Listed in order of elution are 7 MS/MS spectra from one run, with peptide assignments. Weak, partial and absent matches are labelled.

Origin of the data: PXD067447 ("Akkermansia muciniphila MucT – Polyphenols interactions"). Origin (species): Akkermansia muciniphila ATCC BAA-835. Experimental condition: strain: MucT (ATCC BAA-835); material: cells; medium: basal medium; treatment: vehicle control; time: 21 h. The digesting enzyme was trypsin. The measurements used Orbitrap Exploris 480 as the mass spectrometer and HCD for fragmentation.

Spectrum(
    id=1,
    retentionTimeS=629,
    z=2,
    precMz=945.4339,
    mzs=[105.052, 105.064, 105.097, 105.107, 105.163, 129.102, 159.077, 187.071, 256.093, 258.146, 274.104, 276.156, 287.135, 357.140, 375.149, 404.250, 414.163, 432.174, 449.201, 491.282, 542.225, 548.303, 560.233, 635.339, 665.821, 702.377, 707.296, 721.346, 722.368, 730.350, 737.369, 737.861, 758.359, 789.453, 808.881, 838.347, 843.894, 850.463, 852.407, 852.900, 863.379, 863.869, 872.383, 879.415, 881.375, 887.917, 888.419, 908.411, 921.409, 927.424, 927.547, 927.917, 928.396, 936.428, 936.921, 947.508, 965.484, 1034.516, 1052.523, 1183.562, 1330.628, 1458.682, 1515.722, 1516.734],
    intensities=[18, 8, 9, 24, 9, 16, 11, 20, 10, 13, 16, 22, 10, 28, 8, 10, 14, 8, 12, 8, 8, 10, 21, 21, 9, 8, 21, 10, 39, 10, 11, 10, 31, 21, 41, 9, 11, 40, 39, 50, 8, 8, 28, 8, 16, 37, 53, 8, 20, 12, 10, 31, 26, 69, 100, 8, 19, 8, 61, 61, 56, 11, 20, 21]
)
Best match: DASTGQFMSDKSSGSKEK [98%]
Molecular formula: C76H124N22O32S
Calculated mass: 1888.8473 Da
Explained intensity: 77%
Cleavages seen: 17 of 17
Explained peaks: 129.102 [y1-H2O], 159.077 [a2], 187.071 [b2], 256.093 [b3-H2O], 258.146 [y2-H2O], 274.104 [b3], 276.156 [y2], 287.135 [internal TGQ], 357.140 [b4-H2O], 375.149 [b4], 404.250 [y3], 414.163 [b5-H2O], 432.174 [b5], 491.282 [y4], 542.225 [b6-H2O], 548.303 [y5], 560.233 [b6], 635.339 [y6], 665.821 [y12++], 707.296 [b7], 721.346 [y13-NH3++], 722.368 [y7], 758.359 [y14++], 808.881 [y15++], 838.347 [b8], 843.894 [y16-NH3++], 850.463 [y8], 852.407 [y16++], 863.379 [b17-H2O++], 863.869 [b17-NH3++], 872.383 [b17++], 879.415 [y17-NH3++], 887.917 [y17++], 888.419 [y17++ M+1], 936.428 [prec-H2O++], 936.921 [prec-NH3++], 965.484 [y9], 1034.516 [y10-H2O], 1052.523 [y10], 1183.562 [y11], 1330.628 [y12], 1458.682 [y13], 1515.722 [y14], 1516.734 [y14 M+1]

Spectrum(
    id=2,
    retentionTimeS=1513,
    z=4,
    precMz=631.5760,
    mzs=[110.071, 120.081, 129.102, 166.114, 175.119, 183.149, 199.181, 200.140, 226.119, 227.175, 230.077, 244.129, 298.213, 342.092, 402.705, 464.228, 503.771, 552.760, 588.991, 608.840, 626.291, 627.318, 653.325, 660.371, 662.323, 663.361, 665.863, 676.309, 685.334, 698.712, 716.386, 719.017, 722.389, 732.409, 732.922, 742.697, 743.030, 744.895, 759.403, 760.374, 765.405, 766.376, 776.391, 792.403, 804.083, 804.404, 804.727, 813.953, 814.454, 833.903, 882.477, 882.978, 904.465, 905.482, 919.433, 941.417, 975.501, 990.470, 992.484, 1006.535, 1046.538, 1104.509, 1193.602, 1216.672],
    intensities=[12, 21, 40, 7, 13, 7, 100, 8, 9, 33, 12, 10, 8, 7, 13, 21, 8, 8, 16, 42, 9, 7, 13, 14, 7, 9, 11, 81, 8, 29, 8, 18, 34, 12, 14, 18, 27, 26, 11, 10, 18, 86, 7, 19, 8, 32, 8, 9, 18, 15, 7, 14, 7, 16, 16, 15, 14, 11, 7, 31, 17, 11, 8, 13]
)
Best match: LIAATAGYRGNLAFNADKPDGTMR [99%]
Molecular formula: C109H175N33O34S
Calculated mass: 2522.2700 Da
Explained intensity: 47%
Cleavages seen: 12 of 23
Explained peaks: 120.081 [imm(F)], 175.119 [y1], 199.181 [a2], 227.175 [b2], 244.129 [internal DK], 298.213 [b3], 402.705 [y7++], 464.228 [y4], 552.760 [y10++], 626.291 [y11++], 627.318 [prec-NH3++++], 676.309 [y6], 685.334 [y19+++], 719.017 [y20+++], 742.697 [y21+++], 743.030 [y21+++ M+1], 766.376 [y22+++], 804.404 [y7], 919.433 [y8], 990.470 [y9], 1104.509 [y10]

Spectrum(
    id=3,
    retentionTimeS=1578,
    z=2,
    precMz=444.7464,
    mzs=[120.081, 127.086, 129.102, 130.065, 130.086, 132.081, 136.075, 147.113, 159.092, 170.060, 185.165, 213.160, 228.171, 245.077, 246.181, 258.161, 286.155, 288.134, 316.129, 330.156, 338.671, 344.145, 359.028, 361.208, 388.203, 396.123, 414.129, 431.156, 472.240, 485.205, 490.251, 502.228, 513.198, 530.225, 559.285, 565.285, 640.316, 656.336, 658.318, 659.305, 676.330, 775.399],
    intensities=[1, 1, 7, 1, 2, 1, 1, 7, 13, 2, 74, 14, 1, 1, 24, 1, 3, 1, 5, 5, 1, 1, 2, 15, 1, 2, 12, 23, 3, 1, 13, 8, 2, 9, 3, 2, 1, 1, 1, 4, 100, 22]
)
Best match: LVWEDVK [99%]
Molecular formula: C42H65N9O12
Calculated mass: 887.4753 Da
Explained intensity: 89%
Cleavages seen: 6 of 6
Explained peaks: 129.102 [y1-H2O], 130.086 [y1-NH3], 147.113 [y1], 159.092 [imm(W)], 185.165 [a2], 213.160 [b2], 228.171 [y2-H2O], 245.077 [internal ED], 246.181 [y2], 258.161 [internal VW-CO], 286.155 [internal VW], 288.134 [internal WE-CO], 316.129 [internal WE], 330.156 [y5-NH3++], 338.671 [y5++], 344.145 [internal EDV], 361.208 [y3], 388.203 [y6++], 431.156 [internal WED], 472.240 [y4-H2O], 490.251 [y4], 530.225 [internal VWED], 658.318 [y5-H2O], 659.305 [y5-NH3], 676.330 [y5], 775.399 [y6]

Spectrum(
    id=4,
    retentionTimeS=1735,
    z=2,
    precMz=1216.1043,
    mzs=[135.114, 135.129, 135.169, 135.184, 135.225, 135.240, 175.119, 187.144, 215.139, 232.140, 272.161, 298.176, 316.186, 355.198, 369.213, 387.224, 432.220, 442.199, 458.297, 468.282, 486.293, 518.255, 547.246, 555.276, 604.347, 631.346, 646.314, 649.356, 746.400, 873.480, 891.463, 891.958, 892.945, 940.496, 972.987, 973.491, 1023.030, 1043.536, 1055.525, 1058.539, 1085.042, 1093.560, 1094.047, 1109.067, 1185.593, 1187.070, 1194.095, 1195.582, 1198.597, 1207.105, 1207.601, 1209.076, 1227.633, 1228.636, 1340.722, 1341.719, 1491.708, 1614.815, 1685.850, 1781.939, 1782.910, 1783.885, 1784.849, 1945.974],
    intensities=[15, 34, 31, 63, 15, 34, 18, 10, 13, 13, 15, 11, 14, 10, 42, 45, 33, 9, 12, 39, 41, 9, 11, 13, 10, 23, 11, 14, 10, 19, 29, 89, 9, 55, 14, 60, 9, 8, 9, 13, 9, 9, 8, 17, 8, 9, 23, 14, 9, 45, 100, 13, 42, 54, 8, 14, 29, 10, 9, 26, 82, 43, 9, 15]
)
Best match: VKTATSGNAAAAIDDNPETSWLAK [60%]; TSEISVAELASRFGGGGHAMAAGVR [10%]
Another sequence also explains some of the peaks.
Explained peaks, taking the likeliest candidate: 604.347 [y5], 1043.536 [b12], 1207.105 [prec-H2O++], 1207.601 [prec-NH3++]

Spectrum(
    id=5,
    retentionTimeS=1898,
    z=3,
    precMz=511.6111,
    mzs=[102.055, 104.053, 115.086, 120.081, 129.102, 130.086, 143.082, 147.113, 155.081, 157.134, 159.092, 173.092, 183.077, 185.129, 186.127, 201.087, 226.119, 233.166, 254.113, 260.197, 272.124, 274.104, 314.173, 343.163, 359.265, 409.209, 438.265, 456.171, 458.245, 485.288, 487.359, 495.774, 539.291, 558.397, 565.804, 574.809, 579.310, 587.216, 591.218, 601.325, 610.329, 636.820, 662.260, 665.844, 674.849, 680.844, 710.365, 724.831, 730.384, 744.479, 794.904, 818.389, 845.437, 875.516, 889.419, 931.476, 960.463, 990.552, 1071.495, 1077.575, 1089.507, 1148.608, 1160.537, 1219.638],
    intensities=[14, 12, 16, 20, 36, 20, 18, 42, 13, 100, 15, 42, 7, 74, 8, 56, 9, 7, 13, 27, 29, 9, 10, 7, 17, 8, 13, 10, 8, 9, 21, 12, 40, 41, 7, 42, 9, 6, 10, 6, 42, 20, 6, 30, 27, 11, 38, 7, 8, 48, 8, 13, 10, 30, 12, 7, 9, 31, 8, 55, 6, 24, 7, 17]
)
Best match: LAEAASDMWAKVIK [99%]
Molecular formula: C69H113N17O20S
Calculated mass: 1531.8069 Da
Explained intensity: 82%
Cleavages seen: 13 of 13
Explained peaks: 102.055 [imm(E)], 104.053 [imm(M)], 115.086 [internal AA-CO], 129.102 [y1-H2O], 130.086 [y1-NH3], 143.082 [internal AA], 147.113 [y1], 157.134 [a2], 159.092 [imm(W)], 173.092 [internal AE-CO], 183.077 [internal AE-H2O], 185.129 [b2], 201.087 [internal AE], 254.113 [internal AEA-H2O], 260.197 [y2], 272.124 [internal AEA], 274.104 [internal ASD], 314.173 [b3], 343.163 [internal AEAA], 359.265 [y3], 438.265 [y7++], 485.288 [internal WAKV], 487.359 [y4], 495.774 [y8++], 539.291 [y9++], 558.397 [y5], 565.804 [y10-H2O++], 574.809 [y10++], 601.325 [y11-H2O++], 610.329 [y11++], 665.844 [y12-H2O++], 674.849 [y12++], 710.365 [y13++], 744.479 [y6], 875.516 [y7], 990.552 [y8], 1077.575 [y9], 1148.608 [y10], 1219.638 [y11]

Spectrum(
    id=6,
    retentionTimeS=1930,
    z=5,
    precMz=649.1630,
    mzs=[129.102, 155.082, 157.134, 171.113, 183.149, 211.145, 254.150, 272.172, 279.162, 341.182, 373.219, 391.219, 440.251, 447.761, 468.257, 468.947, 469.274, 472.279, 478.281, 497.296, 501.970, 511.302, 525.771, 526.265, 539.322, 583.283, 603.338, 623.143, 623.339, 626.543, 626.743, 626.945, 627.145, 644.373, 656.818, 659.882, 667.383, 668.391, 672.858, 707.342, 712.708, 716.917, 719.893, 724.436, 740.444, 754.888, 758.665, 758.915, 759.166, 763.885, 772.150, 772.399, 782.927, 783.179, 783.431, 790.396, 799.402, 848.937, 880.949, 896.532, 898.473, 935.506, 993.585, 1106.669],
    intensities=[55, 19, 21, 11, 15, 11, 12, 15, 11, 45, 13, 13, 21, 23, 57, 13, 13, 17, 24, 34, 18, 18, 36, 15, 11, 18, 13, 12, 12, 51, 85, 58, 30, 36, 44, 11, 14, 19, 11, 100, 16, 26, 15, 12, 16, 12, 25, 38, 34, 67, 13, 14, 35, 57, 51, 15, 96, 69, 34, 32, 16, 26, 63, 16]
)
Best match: IPGVTVNRVAVPDKVVALTFDDGPHGTLTPR [99%]
Molecular formula: C145H237N41O43
Calculated mass: 3240.7619 Da
Explained intensity: 55%
Cleavages seen: 17 of 30
Explained peaks: 183.149 [a2], 211.145 [b2], 254.150 [internal PGV], 272.172 [y2], 341.182 [internal PDK], 373.219 [y3], 391.219 [y7++], 440.251 [internal VPDK], 468.257 [y9++], 469.274 [y4-NH3], 525.771 [y10++], 539.322 [internal PDKVV], 583.283 [y11++], 626.543 [y30^5], 626.743 [y30^5 M+1], 626.945 [y30^5 M+2], 627.145 [y30^5 M+3], 644.373 [y6], 656.818 [y12++], 659.882 [b13++], 707.342 [y13++], 712.708 [y20+++], 763.885 [y14++], 790.396 [y15-H2O++], 799.402 [y15++], 848.937 [y16++], 898.473 [y17++], 935.506 [y9], 1106.669 [b11]

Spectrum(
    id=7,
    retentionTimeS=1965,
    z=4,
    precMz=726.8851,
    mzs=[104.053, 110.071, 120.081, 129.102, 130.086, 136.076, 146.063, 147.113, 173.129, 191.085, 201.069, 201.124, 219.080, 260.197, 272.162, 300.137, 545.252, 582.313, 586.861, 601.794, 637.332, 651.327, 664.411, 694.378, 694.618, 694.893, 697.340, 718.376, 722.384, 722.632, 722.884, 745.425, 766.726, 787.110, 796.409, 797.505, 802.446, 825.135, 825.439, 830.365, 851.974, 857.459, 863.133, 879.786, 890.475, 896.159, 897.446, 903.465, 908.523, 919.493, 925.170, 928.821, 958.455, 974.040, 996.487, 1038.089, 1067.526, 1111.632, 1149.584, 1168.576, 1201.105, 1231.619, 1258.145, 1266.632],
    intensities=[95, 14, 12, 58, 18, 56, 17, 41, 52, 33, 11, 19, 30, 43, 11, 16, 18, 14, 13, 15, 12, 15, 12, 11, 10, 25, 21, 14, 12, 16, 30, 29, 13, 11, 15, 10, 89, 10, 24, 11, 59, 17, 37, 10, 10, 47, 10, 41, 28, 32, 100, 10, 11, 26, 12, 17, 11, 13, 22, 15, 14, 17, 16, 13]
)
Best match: MSVNNHFKMLVNTTDRAPALGYAILK [99%]
Molecular formula: C129H210N36O36S2
Calculated mass: 2903.5150 Da
Explained intensity: 71%
Cleavages seen: 18 of 25
Explained peaks: 104.053 [imm(M)], 110.071 [imm(H)], 120.081 [imm(F)], 129.102 [y1-H2O], 130.086 [y1-NH3], 136.076 [imm(Y)], 147.113 [y1], 191.085 [a2], 201.069 [b2-H2O], 219.080 [b2], 260.197 [y2], 300.137 [b3-H2O], 545.252 [b9++], 586.861 [y11++], 601.794 [b10++], 651.327 [b11++], 664.411 [y6], 694.893 [y13++], 722.384 [prec-H2O++++], 722.632 [prec-NH3++++], 722.884 [prec-NH3++++ M+1], 745.425 [y14++], 766.726 [b21+++], 787.110 [y21+++], 802.446 [y15++], 830.365 [b7], 851.974 [y16++], 863.133 [y23+++], 896.159 [y24+++], 908.523 [y17++], 925.170 [y25+++], 958.455 [b8], 974.040 [y18++], 1038.089 [y19++], 1111.632 [y20++], 1149.584 [b21++], 1266.632 [b23++]
Another precursor seems to contribute: SIAYTFLYRDPAKTLTAAEVDAAHQR (4+), giving 201.124 [b2], 272.162 [b3], 582.313 [y5], 697.340 [y6], 796.409 [y7], 996.487 [y9], 1067.526 [y10], 1168.576 [y11]